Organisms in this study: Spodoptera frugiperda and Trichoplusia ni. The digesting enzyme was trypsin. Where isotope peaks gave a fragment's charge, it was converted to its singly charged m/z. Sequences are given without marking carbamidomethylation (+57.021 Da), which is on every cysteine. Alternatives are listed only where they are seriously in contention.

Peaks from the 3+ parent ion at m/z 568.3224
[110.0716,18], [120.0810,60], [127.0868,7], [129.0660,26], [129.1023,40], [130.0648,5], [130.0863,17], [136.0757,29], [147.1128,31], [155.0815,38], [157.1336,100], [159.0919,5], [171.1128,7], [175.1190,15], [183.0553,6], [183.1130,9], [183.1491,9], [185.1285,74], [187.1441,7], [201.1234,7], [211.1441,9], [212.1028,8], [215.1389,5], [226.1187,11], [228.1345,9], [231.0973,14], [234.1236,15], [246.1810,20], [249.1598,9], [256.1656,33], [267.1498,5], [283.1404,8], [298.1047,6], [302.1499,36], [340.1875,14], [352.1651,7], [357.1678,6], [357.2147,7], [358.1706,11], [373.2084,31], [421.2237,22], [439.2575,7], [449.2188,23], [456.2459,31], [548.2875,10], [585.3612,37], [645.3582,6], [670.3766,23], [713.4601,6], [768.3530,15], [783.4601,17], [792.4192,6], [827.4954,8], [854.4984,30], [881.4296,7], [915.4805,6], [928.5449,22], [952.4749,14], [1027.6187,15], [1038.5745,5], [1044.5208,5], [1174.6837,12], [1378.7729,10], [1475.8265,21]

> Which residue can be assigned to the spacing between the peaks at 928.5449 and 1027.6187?
A residue mass of 99.0684, that of valine (V), matches the observed gap of 99.0738.

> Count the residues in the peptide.
16 amino acid residues.

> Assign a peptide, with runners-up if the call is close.
AGVPGFFVTNKPIEVK 99%

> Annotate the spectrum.
147.1128  y1+
246.1810  y2+
585.3612  y5+
713.4601  y6+
827.4954  y7+
928.5449  y8+
1027.6187  y9+
1174.6837  y10+
1378.7729  y12+
1475.8265  y13+
129.0660  b2+
228.1345  b3+
129.1023  y1-H2O+
130.0863  y1-NH3+
357.2147  y3-H2O+
302.1499  int PGF
340.1875  int PIE
352.1651  int GFF
439.2575  int PIEV
449.2188  int PGFF
548.2875  int PGFFV
120.0810  imm. F

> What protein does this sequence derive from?
Gonadal protein gdl (LOC118281310, A0A2H1X340, Spodoptera frugiperda), residues 140 to 155 (shared; other genes: 1).

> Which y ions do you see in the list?
y1, y2, y5, y6, y7, y8, y9, y10, y12 and y13.